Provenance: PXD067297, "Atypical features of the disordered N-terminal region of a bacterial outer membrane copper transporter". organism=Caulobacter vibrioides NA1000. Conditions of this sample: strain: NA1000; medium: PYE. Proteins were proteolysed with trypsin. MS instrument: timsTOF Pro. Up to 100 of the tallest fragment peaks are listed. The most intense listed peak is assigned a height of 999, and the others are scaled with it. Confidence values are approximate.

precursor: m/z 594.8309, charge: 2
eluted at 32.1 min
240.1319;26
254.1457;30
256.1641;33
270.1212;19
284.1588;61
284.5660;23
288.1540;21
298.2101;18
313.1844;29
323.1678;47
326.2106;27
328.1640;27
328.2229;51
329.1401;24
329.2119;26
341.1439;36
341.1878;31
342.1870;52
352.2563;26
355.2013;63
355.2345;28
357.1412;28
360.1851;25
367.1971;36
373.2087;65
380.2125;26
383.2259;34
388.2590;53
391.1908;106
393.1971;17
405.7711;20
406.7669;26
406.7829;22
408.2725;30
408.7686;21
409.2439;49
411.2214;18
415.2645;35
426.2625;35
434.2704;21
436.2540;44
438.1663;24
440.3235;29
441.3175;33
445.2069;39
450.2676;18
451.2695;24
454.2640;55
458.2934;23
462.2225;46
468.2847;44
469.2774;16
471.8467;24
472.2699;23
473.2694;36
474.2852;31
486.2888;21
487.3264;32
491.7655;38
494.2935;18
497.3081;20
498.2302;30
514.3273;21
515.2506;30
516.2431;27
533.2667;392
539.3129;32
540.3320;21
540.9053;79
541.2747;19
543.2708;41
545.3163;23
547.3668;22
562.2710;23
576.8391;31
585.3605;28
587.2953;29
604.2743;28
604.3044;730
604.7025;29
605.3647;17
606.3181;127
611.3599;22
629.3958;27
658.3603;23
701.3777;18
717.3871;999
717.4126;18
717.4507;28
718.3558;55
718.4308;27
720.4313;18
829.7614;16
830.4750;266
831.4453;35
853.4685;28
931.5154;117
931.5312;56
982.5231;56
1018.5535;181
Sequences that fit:
#1 AVSTLLAAASER, confident
Modifications: none
Formula: C50H89N15O18
Calculated monoisotopic mass: 1187.6510 Da
Precursor mass error: -3.2 ppm
Explained intensity: 56%
Bond coverage: 8 of 11
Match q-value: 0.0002
Protein: Maltose/maltodextrin transport ATP-binding protein malK (malK, A0A0H3C9U1)
Protein positions: 236-247
Protein's organism: Caulobacter vibrioides
Stretches of unproven order: A1-V2, S10-R12
Labelled peaks:
b3-H2O: 240.1319
internal-LAA: 256.1641
internal-VST: 288.1540
internal-LLA: 298.2101
internal-TLL: 328.2229
b4-H2O: 341.1878
y3: 391.1908
y4-NH3: 445.2069
b5-H2O: 454.2640
y4: 462.2225
b5: 472.2699
y5-H2O: 515.2506
y5-NH3: 516.2431
y5: 533.2667
b6: 585.3605
y6: 604.3044
y7: 717.3871
y8: 830.4750
y9: 931.5154
y10: 1018.5535